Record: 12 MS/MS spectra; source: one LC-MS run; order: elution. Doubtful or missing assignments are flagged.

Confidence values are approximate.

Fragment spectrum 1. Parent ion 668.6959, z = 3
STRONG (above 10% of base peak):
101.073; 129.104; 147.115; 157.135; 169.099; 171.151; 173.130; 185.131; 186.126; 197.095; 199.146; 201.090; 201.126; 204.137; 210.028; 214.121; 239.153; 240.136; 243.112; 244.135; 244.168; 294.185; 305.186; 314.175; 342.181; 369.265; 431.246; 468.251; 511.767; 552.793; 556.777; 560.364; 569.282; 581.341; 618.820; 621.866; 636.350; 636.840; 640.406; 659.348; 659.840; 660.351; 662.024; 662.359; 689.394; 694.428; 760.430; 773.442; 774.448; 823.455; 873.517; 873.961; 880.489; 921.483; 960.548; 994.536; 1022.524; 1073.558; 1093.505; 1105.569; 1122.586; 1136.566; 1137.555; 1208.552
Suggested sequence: QKAEDKAAAESLAEAQTLK at M+2
Certainty: 90%
Backbone bonds with an ion: 5 of 18
Observed mass: 2003.066 Da (M+2 peak)
Fragment ions:
101.073,a1
129.104,y1-18
147.115,y1
239.153,b2-18
240.136,b2-17
556.777,b11-17(2+)
662.024,p-18(3+)
662.359,p-17(3+)
689.394,y6
760.430,y7
873.517,y8
960.548,y9

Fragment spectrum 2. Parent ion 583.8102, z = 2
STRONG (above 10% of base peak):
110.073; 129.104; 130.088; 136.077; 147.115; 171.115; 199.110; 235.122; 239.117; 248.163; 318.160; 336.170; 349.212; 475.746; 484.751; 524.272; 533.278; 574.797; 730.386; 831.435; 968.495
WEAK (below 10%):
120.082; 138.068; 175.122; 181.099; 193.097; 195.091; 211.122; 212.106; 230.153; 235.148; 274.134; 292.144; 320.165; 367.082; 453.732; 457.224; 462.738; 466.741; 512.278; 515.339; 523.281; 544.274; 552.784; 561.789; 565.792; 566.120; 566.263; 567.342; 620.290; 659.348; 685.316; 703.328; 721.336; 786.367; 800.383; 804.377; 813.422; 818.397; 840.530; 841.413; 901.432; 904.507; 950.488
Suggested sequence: TPHTAFYTTK
Certainty: 90%
Backbone bonds with an ion: 9 of 9
Observed mass: 1165.606 Da
Fragment ions:
110.073,imm(H)
120.082,imm(F)
129.104,y1-18
130.088,y1-17
136.077,imm(Y)
147.115,y1
171.115,a2
181.099,b2-18
199.110,b2
211.122,internal-HT-28
230.153,y2-18
235.122,internal-PH
239.117,internal-HT
248.163,y2
318.160,b3-18
320.165,internal-TAF
336.170,b3
349.212,y3
457.224,internal-HTAF
475.746,y8-18(2+)
484.751,y8(2+)
512.278,y4
524.272,y9-18(2+)
533.278,y9(2+)
574.797,p-18(2+)
659.348,y5
730.386,y6
800.383,b7-18
813.422,y7-18
818.397,b7
831.435,y7
901.432,b8-18
950.488,y8-18
968.495,y8

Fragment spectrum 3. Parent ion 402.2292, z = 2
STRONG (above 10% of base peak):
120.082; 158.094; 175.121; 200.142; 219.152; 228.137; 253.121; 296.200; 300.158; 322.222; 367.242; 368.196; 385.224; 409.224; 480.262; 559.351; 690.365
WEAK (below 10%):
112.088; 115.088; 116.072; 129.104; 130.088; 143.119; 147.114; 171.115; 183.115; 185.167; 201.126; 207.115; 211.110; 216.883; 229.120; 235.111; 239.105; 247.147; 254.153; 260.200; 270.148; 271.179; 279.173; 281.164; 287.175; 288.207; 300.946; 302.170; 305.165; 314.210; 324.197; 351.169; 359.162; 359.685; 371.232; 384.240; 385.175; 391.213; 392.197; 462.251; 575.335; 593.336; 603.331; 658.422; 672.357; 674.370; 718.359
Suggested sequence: LD[Dehydrated]LASFR
Certainty: 85%
Alternative assignments: something unlisted (prob. 15%)
Backbone bonds with an ion: 5 of 6
Observed mass: 802.444 Da
Fragment ions:
112.088,imm(R-17)
120.082,imm(F)
158.094,y1-17
175.121,y1
183.115,a2
207.115,internal-SF-28
211.110,b2
235.111,internal-SF
296.200,a3
305.165,y2-17
324.197,b3
391.213,y3-18
392.197,y3-17
409.224,y3
462.251,y4-18
480.262,y4
575.335,y5-18
672.357,y6-18
690.365,y6

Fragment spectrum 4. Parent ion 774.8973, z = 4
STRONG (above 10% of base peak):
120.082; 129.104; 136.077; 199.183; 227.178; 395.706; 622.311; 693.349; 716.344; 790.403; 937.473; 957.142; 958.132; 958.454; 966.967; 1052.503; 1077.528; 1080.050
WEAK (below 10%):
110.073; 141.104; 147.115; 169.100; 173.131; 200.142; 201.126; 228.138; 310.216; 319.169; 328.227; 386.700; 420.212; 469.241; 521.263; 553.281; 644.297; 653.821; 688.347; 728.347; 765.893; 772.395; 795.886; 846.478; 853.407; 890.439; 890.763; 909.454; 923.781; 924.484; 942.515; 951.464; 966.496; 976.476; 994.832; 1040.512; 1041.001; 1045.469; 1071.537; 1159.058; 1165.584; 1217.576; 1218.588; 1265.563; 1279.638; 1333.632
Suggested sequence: LLTVTNHYPYELDKENIDFPATTTGDK at M+1
Certainty: 99%
Backbone bonds with an ion: 15 of 26
Observed mass: 3095.560 Da (M+1 peak)
Fragment ions:
110.073,imm(H)
120.082,imm(F)
129.104,y1-18
136.077,imm(Y)
141.104,internal-PA-28
147.115,y1
169.100,internal-PA
173.131,internal-TV-28
199.183,a2
200.142,internal-NI-28
201.126,internal-TV
227.178,b2
228.138,internal-NI
310.216,b3-18
328.227,b3
386.700,y8-18(2+)
395.706,y8(2+)
420.212,y4
469.241,y9(2+)
521.263,y5
622.311,y6
693.349,y7
772.395,y8-18
790.403,y8
937.473,y9
942.515,b8
957.142,y25(3+)
994.832,y26(3+)
1052.503,y10
1071.537,b18-17(2+)
1077.528,y19(2+)
1080.050,b18(2+)
1159.058,y20(2+)
1165.584,y11
1218.588,y21-18(2+)
1279.638,y12

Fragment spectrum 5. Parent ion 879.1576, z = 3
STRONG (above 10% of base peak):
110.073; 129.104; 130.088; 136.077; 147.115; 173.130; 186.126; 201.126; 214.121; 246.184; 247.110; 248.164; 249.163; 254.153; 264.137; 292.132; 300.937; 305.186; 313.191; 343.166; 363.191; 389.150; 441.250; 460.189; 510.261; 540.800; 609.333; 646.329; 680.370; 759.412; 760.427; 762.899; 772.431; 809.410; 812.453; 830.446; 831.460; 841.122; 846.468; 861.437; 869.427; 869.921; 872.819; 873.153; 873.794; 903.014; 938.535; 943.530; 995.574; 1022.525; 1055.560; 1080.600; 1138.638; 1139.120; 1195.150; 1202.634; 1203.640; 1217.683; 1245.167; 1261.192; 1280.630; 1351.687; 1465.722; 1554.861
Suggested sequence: ISASTQESRPILTGIHLALNGNDVK at M+1
Certainty: 90%
Backbone bonds with an ion: 10 of 24
Observed mass: 2634.451 Da (M+1 peak)
Fragment ions:
110.073,imm(H)
129.104,y1-18
130.088,y1-17
147.115,y1
173.130,a2
201.126,b2
246.184,y2
254.153,b3-18
540.800,y10(2+)
646.329,y6
759.412,y7
830.446,y8
846.468,b16(2+)
872.819,p-18(3+)
873.153,p-17(3+)
903.014,b17(2+)
938.535,b18(2+)
943.530,y9
1080.600,y10
1138.638,y21(2+)
1195.150,b23(2+)
1217.683,y23(2+)
1261.192,y24(2+)
1554.861,b15

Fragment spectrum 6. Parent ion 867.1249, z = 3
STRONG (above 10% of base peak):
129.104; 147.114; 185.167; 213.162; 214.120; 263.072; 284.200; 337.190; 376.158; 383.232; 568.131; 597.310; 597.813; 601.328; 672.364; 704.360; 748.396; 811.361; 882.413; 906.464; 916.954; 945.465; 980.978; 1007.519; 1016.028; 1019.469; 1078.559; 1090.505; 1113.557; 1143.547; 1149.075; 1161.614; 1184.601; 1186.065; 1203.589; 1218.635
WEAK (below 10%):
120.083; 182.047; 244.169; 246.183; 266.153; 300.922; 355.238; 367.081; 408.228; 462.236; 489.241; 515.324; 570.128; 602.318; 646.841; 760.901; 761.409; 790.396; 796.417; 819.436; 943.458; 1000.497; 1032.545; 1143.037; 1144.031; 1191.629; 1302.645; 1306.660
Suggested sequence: DM[Oxidation]LLNKPIHDVDIATSAFPEEVK at M+1
Certainty: 99%
Backbone bonds with an ion: 14 of 22
Observed mass: 2598.353 Da (M+1 peak)
Fragment ions:
120.083,imm(F)
129.104,y1-18
147.114,y1
246.183,y2
263.072,b2
376.158,b3
489.241,b4
597.310,b10(2+)
597.813,b10(2+)+i
601.328,y5
646.841,b11(2+)
704.360,b12(2+)
748.396,y6
760.901,b13(2+)
761.409,b13(2+)+i
796.417,b14(2+)
819.436,y7
906.464,y8
1007.519,y9
1078.559,y10
1191.629,y11
1306.660,y12

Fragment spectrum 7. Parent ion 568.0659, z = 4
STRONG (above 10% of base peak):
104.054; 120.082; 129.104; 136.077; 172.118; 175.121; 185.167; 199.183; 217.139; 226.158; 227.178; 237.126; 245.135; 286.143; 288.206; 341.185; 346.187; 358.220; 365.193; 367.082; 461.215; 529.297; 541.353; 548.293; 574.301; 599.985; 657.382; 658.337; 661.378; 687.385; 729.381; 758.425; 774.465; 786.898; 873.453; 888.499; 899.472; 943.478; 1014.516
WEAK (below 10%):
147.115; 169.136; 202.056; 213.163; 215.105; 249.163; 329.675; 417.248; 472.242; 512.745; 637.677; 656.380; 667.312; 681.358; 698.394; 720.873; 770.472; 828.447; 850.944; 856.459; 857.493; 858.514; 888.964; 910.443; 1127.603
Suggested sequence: ILMLPKDPNDDKNIIMEIR at M+1
Certainty: 99%
Backbone bonds with an ion: 12 of 18
Observed mass: 2268.234 Da (M+1 peak)
Fragment ions:
104.054,imm(M)
175.121,y1
199.183,a2
217.139,internal-LM-28
226.158,internal-PK
227.178,b2
245.135,internal-LM
288.206,y2
341.185,internal-PKD
358.220,b3
417.248,y3
548.293,y4
599.985,y15(3+)
637.677,y16(3+)
661.378,y5
667.312,internal-PKDPND
681.358,y17(3+)
720.873,y12-17(2+)
729.381,y12(2+)
774.465,y6
786.898,y13(2+)
850.944,y14(2+)
899.472,y15(2+)

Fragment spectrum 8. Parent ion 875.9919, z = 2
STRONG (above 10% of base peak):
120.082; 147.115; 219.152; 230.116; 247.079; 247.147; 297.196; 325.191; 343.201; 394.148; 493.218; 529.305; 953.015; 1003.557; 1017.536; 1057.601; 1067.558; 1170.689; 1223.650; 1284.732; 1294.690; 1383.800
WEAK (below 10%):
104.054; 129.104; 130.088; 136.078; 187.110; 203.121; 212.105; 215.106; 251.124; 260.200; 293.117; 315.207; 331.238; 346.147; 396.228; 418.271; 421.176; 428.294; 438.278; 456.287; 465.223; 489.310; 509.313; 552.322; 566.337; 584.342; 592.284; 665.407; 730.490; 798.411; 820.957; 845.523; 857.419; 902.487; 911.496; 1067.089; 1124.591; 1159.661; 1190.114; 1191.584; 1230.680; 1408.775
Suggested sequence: AGTILAGVPIYAM[Oxidation]TDLK at M+1
Certainty: 99%
Backbone bonds with an ion: 9 of 16
Observed mass: 1749.969 Da (M+1 peak)
Fragment ions:
104.054,imm(M)
129.104,y1-18
130.088,y1-17
136.078,imm(Y)
147.115,y1
212.105,b3-18
230.116,b3
260.200,y2
315.207,a4
325.191,b4-18
343.201,b4
428.294,a5
438.278,b5-18
456.287,b5
509.313,b6-18
566.337,b7-18
584.342,b7
592.284,internal-PIYAM[Oxidation]
665.407,b8-18
857.419,y7
1003.557,y9-64
1067.558,y9
1223.650,y11
1230.680,y12-64
1294.690,y12

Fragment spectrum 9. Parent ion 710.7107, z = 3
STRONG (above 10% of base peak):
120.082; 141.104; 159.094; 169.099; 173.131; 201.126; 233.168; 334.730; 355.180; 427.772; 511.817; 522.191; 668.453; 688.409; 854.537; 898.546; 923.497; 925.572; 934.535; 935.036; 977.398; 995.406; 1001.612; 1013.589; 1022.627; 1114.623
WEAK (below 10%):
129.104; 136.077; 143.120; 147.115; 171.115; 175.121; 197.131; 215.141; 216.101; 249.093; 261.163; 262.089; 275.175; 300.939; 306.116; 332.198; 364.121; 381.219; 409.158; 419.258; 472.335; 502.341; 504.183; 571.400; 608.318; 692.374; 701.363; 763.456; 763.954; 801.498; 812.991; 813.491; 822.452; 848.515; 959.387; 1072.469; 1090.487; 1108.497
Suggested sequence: EN[Deamidated]GKYEDGTIPAWPVIIAR
Certainty: 80%
Alternative assignments: something unlisted (prob. 20%)
Observed mass: 2129.110 Da
Fragment ions:
136.077,imm(Y)
159.094,imm(W)
175.121,y1
334.730,y6(2+)
355.180,internal-PAW
419.258,y7-17(2+)
427.772,y7(2+)
472.335,y4
511.817,y9(2+)
571.400,y5
668.453,y6
854.537,y7
925.572,y8
977.398,b9-18
995.406,b9
1022.627,y9
1090.487,b10-18
1108.497,b10

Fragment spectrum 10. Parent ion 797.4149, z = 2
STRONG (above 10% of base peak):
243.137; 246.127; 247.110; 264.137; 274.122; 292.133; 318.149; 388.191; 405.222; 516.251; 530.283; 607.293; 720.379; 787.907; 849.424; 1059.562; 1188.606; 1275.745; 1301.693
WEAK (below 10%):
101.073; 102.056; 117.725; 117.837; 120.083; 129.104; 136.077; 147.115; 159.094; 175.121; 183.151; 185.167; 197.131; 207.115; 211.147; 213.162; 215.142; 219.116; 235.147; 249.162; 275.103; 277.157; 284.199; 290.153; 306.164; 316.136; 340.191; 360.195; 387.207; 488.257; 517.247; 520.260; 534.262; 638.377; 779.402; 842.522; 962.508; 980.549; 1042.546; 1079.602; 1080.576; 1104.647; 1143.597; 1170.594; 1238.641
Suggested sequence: QYLEPLEISDVMR at M+1
Certainty: 99%
Backbone bonds with an ion: 10 of 12
Observed mass: 1592.815 Da (M+1 peak)
Fragment ions:
101.073,a1
102.056,imm(E)
136.077,imm(Y)
175.121,y1
183.151,internal-PL-28
211.147,internal-PL
215.142,internal-LE-28
243.137,internal-LE
249.162,internal-YL-28
264.137,a2
274.122,b2-18
275.103,b2-17
277.157,internal-YL
292.133,b2
306.164,y2
340.191,internal-LEP
387.207,b3-18
388.191,b3-17
405.222,b3
516.251,b4-18
520.260,y4
530.283,y9(2+)
534.262,b4
607.293,y5
720.379,y6
787.907,p-18(2+)
849.424,y7
962.508,y8
1059.562,y9
1170.594,y10-18
1188.606,y10
1301.693,y11

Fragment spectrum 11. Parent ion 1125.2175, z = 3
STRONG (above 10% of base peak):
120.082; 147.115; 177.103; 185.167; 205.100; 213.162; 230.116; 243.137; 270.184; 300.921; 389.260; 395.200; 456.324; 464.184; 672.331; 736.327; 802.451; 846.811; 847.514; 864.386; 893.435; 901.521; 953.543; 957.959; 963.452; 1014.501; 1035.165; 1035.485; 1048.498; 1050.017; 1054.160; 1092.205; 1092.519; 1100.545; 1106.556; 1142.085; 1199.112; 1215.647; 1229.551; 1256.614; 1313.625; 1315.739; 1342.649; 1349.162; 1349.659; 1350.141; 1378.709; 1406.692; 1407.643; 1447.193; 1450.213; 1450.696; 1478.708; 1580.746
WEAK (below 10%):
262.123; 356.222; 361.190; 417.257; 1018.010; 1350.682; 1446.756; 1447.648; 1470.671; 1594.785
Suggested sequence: VIGFGSDANDNAIALESENILEHVQPEDM[Oxidation]TK at M+1
Certainty: 99%
Backbone bonds with an ion: 20 of 30
Observed mass: 3372.631 Da (M+1 peak)
Fragment ions:
120.082,imm(F)
147.115,y1
177.103,internal-GF-28
185.167,a2
205.100,internal-GF
213.162,b2
243.137,internal-LE
262.123,internal-GFG
270.184,b3
356.222,internal-ILE
389.260,a4
395.200,y3
417.257,b4
672.331,y6-64
736.327,y6
864.386,y7
893.435,y15(2+)
957.959,y16(2+)
963.452,y8
1014.501,y17(2+)
1018.010,y18-64(2+)
1050.017,y18(2+)
1054.160,y29(3+)
1106.556,y19(2+)
1142.085,y20(2+)
1199.112,y21(2+)
1229.551,y10
1256.614,y22(2+)
1313.625,y23(2+)
1342.649,y11
1349.162,y24(2+)
1349.659,y24(2+)+i
1478.708,y27(2+)
1580.746,y29(2+)

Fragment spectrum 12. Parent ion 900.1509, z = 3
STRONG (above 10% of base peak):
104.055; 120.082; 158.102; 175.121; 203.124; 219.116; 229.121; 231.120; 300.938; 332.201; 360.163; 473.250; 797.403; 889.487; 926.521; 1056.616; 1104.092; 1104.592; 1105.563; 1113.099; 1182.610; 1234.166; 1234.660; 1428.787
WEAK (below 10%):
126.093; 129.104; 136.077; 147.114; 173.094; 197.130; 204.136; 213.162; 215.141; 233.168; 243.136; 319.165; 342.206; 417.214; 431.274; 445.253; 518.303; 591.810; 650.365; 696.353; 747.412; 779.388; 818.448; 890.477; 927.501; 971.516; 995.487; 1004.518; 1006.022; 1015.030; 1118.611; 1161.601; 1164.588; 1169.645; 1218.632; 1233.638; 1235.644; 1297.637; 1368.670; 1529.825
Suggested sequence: MVELPVSGAFHTPLLTDAATQLTER at M+1
Certainty: 99%
Backbone bonds with an ion: 15 of 24
Observed mass: 2697.431 Da (M+1 peak)
Fragment ions:
104.055,imm(M)
120.082,imm(F)
173.094,internal-AT
175.121,y1
197.130,internal-PV
203.124,a2
215.141,internal-LT
219.116,internal-AF
229.121,internal-VE
231.120,b2
243.136,internal-EL
342.206,internal-VEL
360.163,b3
445.253,y8(2+)
473.250,b4
518.303,y4
747.412,y6
818.448,y7
889.487,y8
971.516,y18(2+)
1004.518,y9
1006.022,y19-18(2+)
1015.030,y19(2+)
1104.092,y21-18(2+)
1104.592,y21-17(2+)
1105.563,y10
1113.099,y21(2+)
1169.645,y22(2+)
1218.632,y11
1234.166,y23(2+)
1234.660,y23(2+)+i
1428.787,y13
1529.825,y14

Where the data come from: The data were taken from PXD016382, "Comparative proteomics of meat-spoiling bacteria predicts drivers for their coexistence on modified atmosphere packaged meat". Recorded for this sample: material: bacterial cells; medium: meat simulation medium; time: exponential growth phase. The enzyme used for digestion was trypsin. Fragment spectra were generated by HCD and measured on Q Exactive HF-X.